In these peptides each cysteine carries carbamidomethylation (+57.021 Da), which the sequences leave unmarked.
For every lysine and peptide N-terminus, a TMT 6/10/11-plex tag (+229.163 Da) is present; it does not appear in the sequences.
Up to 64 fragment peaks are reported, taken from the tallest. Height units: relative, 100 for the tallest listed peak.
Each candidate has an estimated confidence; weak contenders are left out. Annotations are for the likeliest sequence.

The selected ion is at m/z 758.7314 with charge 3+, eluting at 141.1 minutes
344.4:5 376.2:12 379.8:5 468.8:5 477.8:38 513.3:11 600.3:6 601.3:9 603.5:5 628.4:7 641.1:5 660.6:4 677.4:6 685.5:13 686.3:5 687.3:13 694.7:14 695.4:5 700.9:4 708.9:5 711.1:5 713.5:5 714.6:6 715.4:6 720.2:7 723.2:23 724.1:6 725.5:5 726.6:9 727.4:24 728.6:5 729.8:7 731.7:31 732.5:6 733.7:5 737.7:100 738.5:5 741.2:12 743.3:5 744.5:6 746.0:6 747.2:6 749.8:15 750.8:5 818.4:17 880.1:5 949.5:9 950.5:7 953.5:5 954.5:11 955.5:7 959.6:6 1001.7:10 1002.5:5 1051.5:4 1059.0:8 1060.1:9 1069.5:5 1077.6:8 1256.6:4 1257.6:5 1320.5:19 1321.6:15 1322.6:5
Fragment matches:
m/z 376.2: y1
m/z 379.8: y5^2
m/z 477.8: y7^2
m/z 513.3: y2
m/z 600.3: y3
m/z 603.5: b8^2
m/z 687.3: y4
m/z 749.8: b11-H2O^2
m/z 818.4: b5
m/z 949.5: b6
m/z 950.5: b6 M+1
m/z 954.5: y7
m/z 955.5: y7 M+1
m/z 1069.5: y8
m/z 1077.6: b7
m/z 1320.5: b9
m/z 1321.6: b9 M+1
ID: LWM(+15.99)AAMQQDPVASSHK (0.95)
Modified residues: oxidation on M3
Molecular formula: C94[13C]8H162N24[15N]2O28S2
Mass error: +0.9 ppm
Bond coverage: 10 of 15
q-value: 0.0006
Protein's organism: Mus musculus
Observed mass: 2273.172 Da
Residues the ladder does not order: L1-A5, P10-V11

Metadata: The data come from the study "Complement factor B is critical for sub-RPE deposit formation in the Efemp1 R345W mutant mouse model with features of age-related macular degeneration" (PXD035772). Species: Mus musculus. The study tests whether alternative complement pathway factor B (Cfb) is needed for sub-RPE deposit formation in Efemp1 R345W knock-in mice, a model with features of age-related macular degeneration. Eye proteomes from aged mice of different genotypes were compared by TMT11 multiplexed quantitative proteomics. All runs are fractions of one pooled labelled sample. Proteins were digested with trypsin. Acquisition: CID on Orbitrap Fusion Lumos. Fragment tolerance: 0.5 m/z.